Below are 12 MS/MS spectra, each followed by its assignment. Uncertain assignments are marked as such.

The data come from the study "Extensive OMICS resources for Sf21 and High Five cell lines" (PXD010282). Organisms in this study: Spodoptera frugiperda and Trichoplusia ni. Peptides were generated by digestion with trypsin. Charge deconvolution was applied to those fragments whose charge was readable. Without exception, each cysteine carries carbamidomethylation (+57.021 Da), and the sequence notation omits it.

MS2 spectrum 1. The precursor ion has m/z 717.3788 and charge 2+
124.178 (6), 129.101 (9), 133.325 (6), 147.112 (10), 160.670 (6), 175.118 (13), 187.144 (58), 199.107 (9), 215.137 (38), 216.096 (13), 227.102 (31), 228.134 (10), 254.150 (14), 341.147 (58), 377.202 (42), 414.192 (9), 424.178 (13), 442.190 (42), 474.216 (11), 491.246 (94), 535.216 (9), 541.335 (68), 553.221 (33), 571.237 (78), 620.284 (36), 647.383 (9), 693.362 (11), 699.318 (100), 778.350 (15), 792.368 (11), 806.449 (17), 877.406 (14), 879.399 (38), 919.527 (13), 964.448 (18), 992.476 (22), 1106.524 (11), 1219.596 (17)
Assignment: TLLNLSSSEEVNK (prob. 95%)
PTMs: none
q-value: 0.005
Protein's organism: Trichoplusia ni
Peak labels: 129.101 [y1-H2O]; 147.112 [y1]; 187.144 [a2]; 215.137 [b2]; 792.368 [y7]; 879.399 [y8]; 992.476 [y9]; 1106.524 [y10]; 1219.596 [y11]

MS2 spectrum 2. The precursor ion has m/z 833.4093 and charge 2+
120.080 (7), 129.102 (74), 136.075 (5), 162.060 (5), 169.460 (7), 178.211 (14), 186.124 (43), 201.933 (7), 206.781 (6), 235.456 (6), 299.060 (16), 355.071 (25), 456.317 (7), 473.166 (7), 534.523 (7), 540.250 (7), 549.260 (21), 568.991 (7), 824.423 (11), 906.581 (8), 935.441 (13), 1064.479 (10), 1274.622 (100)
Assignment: not identified

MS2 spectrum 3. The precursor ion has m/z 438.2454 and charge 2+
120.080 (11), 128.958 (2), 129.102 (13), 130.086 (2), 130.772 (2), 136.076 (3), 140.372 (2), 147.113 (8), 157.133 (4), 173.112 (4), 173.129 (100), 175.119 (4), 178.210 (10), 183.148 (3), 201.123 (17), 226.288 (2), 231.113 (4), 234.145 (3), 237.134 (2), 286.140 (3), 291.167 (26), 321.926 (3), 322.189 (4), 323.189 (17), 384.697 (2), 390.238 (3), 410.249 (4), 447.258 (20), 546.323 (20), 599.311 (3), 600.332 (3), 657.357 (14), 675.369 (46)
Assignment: SIEVGVGSK (prob. 99%)
PTMs: none
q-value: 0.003
Protein's organism: Trichoplusia ni
Peak labels: 129.102 [y1-H2O]; 130.086 [y1-NH3]; 147.113 [y1]; 173.129 [a2]; 201.123 [b2]; 234.145 [y2]; 286.140 [internal-EVG]; 291.167 [y3]; 390.238 [y4]; 447.258 [y5]; 546.323 [y6]; 657.357 [y7-H2O]; 675.369 [y7]

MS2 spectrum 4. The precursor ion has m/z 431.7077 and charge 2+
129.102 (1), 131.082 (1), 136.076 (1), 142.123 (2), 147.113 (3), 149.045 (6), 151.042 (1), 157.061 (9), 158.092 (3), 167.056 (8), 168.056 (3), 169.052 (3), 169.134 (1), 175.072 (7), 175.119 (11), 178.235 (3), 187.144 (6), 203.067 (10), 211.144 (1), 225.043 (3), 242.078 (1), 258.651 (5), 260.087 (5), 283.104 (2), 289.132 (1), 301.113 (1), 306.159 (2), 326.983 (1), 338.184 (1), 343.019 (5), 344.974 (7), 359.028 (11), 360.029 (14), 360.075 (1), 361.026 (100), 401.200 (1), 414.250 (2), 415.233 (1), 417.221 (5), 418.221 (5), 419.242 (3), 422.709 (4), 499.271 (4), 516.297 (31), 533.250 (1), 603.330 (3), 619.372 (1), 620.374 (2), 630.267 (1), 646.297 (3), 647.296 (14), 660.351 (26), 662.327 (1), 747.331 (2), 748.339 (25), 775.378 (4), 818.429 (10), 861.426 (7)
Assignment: SDGSPIMR (prob. 99%)
PTMs: none
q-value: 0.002
Protein's organism: Trichoplusia ni
Peak labels: 158.092 [y1-NH3]; 175.072 [a2]; 175.119 [y1]; 203.067 [b2]; 242.078 [b3-H2O]; 258.651 [y4^2]; 260.087 [b3]; 289.132 [y2-NH3]; 306.159 [y2]; 419.242 [y3]; 499.271 [y4-NH3]; 516.297 [y4]; 603.330 [y5]; 660.351 [y6]; 775.378 [y7]

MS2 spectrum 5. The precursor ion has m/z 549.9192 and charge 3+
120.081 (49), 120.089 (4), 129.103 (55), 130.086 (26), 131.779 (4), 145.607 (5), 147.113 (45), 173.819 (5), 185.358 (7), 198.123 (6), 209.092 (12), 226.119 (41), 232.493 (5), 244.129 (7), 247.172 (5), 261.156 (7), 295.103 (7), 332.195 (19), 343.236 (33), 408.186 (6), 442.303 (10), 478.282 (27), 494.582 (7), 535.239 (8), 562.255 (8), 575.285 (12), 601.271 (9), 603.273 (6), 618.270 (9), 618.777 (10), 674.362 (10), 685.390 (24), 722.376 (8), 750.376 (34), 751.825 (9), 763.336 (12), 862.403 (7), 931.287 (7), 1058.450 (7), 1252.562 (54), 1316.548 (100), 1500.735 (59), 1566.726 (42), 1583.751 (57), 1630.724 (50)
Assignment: no confident match

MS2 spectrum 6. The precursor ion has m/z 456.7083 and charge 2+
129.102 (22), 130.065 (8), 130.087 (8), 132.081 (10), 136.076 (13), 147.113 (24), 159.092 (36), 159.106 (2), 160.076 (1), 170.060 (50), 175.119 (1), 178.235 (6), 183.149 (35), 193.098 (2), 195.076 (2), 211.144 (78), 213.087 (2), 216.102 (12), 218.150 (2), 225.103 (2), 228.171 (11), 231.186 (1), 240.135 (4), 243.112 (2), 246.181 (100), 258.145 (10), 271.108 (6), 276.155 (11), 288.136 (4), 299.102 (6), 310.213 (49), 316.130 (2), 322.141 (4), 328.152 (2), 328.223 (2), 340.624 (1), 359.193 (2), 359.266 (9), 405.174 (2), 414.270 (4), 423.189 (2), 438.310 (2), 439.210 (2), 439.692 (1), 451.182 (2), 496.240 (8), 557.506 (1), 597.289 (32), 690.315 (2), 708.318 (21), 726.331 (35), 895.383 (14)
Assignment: WETGYEK (prob. 90%)
PTMs: none
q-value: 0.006
Peak labels: 129.102 [y1-H2O]; 130.087 [y1-NH3]; 136.076 [immonium Y]; 147.113 [y1]; 159.092 [immonium W]; 258.145 [y2-H2O]; 276.155 [y2]; 288.136 [a2]; 316.130 [b2]; 322.141 [internal-TGY]; 451.182 [internal-ETGY]; 496.240 [y4]; 597.289 [y5]; 708.318 [y6-H2O]; 726.331 [y6]

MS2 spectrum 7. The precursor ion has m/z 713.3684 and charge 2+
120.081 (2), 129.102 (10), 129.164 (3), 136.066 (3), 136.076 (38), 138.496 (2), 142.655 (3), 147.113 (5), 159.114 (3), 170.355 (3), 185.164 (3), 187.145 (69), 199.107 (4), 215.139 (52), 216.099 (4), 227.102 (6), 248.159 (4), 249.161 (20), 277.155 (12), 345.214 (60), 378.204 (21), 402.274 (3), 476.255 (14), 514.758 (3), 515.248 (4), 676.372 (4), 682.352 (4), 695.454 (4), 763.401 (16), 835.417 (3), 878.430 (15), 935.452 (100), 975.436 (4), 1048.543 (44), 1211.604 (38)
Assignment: not identified

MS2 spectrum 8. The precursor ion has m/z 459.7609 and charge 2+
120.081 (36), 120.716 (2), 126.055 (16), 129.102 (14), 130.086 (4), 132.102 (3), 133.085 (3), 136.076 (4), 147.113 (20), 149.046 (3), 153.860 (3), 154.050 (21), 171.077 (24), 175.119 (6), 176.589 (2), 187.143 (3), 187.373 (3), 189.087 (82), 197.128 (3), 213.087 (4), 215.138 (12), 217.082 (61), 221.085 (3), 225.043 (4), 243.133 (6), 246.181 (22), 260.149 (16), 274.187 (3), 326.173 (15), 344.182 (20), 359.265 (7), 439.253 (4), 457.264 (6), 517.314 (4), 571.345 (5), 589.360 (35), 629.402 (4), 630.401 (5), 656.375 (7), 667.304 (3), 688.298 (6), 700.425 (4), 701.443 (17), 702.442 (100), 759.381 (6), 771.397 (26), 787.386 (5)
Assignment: SELETLVK (prob. 80%)
Peak labels: 129.102 [y1-H2O]; 130.086 [y1-NH3]; 147.113 [y1]; 187.143 [internal-TL-CO]; 189.087 [a2]; 197.128 [internal-TL-H2O]; 215.138 [internal-TL]; 217.082 [b2]; 243.133 [internal-EL]; 246.181 [y2]; 326.173 [internal-LET-H2O]; 344.182 [internal-LET]; 359.265 [y3]; 457.264 [internal-LETL]; 571.345 [y5-H2O]; 589.360 [y5]; 702.442 [y6]

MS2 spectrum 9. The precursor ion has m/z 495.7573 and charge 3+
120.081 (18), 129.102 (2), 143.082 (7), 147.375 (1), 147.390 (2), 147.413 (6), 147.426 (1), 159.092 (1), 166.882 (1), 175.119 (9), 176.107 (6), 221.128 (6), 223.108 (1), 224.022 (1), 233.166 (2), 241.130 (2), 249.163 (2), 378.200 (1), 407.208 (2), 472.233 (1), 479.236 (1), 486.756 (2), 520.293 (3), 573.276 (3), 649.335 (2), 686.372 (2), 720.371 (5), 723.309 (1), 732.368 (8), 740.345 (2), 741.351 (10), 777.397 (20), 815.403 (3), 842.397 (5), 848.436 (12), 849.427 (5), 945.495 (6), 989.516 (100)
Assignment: unassigned

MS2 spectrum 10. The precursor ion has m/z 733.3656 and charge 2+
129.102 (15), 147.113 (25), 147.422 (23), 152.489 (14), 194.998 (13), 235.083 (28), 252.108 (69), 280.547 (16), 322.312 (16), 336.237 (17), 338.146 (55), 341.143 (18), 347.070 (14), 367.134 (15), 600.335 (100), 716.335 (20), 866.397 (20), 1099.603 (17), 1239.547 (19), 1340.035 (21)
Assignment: NHDTGLEVPENIK (prob. 85%)
PTMs: none
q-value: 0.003
Protein's organism: Trichoplusia ni
Peak labels: 129.102 [y1-H2O]; 147.113 [y1]; 235.083 [b2-NH3]; 252.108 [b2]; 341.143 [internal-PEN]; 367.134 [b3]; 600.335 [y5]; 866.397 [b8]; 1099.603 [y10]

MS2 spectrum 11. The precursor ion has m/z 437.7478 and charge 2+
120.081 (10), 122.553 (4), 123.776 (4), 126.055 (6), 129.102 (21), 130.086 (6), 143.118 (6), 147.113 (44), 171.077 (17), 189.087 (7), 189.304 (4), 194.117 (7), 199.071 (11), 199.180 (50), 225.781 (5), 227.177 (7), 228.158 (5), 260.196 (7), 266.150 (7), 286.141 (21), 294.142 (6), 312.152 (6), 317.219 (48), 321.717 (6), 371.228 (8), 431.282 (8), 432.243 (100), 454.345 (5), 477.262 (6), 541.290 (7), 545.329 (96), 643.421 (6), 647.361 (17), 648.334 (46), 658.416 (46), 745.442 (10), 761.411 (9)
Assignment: ESLLDGIK (prob. 99%)
PTMs: none
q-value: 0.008
Peak labels: 129.102 [y1-H2O]; 130.086 [y1-NH3]; 147.113 [y1]; 189.087 [a2]; 199.071 [b2-H2O]; 199.180 [internal-LL-CO]; 227.177 [internal-LL]; 260.196 [y2]; 286.141 [internal-LDG]; 312.152 [b3-H2O]; 317.219 [y3]; 432.243 [y4]; 545.329 [y5]; 658.416 [y6]; 745.442 [y7]

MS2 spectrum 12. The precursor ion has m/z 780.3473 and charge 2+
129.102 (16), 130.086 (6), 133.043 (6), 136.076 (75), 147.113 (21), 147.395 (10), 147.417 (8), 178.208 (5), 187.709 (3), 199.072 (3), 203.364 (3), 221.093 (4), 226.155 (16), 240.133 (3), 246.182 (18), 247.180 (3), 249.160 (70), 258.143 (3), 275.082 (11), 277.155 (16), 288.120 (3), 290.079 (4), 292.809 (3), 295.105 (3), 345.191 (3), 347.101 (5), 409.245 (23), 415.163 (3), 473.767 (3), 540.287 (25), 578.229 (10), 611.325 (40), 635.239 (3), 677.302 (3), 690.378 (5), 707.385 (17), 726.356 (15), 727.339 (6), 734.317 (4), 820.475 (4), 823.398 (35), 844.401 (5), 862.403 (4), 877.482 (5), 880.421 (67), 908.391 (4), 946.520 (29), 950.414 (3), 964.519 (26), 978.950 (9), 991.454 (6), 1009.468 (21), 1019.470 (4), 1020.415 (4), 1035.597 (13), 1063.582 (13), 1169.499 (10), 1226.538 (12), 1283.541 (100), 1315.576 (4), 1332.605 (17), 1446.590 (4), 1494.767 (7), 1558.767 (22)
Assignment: unknown